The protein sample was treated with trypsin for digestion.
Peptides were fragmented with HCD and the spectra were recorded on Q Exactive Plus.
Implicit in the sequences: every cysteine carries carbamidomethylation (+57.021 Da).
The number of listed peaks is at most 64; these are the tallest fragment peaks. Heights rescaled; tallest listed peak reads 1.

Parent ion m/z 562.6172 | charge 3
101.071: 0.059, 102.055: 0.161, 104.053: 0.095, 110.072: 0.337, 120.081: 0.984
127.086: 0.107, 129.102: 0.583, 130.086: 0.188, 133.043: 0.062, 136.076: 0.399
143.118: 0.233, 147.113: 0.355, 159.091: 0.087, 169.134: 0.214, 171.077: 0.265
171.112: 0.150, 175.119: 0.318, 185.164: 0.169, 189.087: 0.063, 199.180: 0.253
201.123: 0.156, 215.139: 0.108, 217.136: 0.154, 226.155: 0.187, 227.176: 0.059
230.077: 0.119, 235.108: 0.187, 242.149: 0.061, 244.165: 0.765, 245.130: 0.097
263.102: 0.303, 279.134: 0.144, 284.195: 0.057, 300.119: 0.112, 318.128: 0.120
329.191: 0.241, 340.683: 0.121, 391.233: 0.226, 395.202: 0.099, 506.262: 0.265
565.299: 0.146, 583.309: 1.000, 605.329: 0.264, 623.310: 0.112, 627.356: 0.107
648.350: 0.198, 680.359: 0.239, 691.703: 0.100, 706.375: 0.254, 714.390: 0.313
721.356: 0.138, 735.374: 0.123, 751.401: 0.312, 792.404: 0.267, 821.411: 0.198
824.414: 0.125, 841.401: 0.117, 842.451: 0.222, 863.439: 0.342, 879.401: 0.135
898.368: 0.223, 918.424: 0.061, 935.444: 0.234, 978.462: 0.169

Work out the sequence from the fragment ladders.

Precursor m/z 562.6172, charge 3+, neutral mass 1684.830 Da.

Start at 19.018 (water plus a proton) and follow the y series from the C-terminus:
y1 147.113: +128.095 = K
y2 244.165: +97.052 = P
y3 391.233: +147.068 = F
y4 506.262: +115.029 = D
y5 605.329: +99.067 = V
y6 706.375: +101.046 = T
y7 821.411: +115.036 = D
y8 935.444: +114.033 = N
The whole peptide (MH+) lies 750.39 above the last y ion, matching an unresolved gap

b series, reading in from the N-terminus, initial value a proton (1.007):
b2 226.155: +225.148 = a gap that may be K + P (this step gives no order)
b? 583.309: +357.154 = an unresolved gap
b? 680.359: +97.050 = P
b? 751.401: +71.042 = A

Result: {225.148}{357.154}PANDTVDFPK, incomplete where a mass is shown.

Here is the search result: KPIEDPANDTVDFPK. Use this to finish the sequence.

225.148 = KP (calculated 225.148)
357.154 = IED (calculated 357.154)
The whole peptide comes to 1684.831 Da, against 1684.830 measured.

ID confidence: very high, 99%
Fragment matches: 102.055: immonium E, 120.081: immonium F, 129.102: y1-H2O+, 130.086: y1-NH3+, 147.113: y1+, 201.123: int(TV), 217.136: int(FP-CO), 226.155: b2+, 230.077: int(ND), 235.108: int(DF-CO), 244.165: y2+, 245.130: int(FP), 263.102: int(DF), 340.683: b6++, 391.233: y3+, 506.262: y4+, 565.299: b5-H2O+, 583.309: b5+, 605.329: y5+, 680.359: b6+, 706.375: y6+, 751.401: b7+, 821.411: y7+, 918.424: y8-NH3+, 935.444: y8+